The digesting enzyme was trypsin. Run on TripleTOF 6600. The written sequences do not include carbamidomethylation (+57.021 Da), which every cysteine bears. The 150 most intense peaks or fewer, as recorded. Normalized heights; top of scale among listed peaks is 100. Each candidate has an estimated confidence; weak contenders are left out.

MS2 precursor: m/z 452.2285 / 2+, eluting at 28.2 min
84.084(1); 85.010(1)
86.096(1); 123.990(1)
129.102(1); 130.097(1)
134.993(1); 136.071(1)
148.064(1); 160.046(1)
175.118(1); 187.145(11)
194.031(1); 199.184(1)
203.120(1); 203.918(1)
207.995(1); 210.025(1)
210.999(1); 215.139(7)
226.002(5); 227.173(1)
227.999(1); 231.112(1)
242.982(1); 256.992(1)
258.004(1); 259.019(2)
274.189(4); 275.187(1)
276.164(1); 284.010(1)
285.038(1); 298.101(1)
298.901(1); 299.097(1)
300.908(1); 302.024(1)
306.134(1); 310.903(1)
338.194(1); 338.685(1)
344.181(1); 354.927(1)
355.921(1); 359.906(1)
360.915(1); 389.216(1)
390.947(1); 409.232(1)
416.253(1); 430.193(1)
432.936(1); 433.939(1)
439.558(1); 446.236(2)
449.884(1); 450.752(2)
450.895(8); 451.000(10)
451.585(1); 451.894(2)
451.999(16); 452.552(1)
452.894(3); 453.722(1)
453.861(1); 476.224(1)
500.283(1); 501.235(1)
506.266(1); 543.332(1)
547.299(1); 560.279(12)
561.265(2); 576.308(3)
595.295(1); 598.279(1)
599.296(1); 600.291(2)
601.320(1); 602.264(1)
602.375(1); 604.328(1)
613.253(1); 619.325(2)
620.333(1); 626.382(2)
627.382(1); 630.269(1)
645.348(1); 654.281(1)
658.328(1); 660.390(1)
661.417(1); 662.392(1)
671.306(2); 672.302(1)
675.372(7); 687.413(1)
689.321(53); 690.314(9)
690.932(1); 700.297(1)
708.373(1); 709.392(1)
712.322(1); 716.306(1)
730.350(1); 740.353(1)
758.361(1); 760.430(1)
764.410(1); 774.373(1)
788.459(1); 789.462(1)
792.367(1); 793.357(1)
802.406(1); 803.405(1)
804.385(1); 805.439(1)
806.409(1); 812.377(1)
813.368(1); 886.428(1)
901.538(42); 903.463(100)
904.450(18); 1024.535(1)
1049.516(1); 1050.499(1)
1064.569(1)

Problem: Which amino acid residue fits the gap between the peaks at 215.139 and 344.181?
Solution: The separation is 129.042, consistent with glutamate (E) at residue mass 129.043.

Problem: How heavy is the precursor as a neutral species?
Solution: It is 902.442 Da, since (m/z − 1.00728) × 2 gives that value.

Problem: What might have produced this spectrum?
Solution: TLENGDVR
Reliability: confident, 99%
Other candidates: -

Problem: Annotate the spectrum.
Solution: Imm-L/I at 86.10 | y1 at 175.12 | a2 at 187.15 | b2 at 215.14 | y2 at 274.19 | b3 at 344.18 | y3 at 389.22 | y4 at 446.24 | y5 at 560.28 | b6 at 630.27 | y6-H2O at 671.31 | y6 at 689.32 | y7 at 802.41 | y7 isotope at 803.41

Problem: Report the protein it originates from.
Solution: Co-chaperonin GroES (groES, A0A1B3DED6), residues 49 to 56.

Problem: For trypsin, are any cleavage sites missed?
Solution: Missed sites: 0.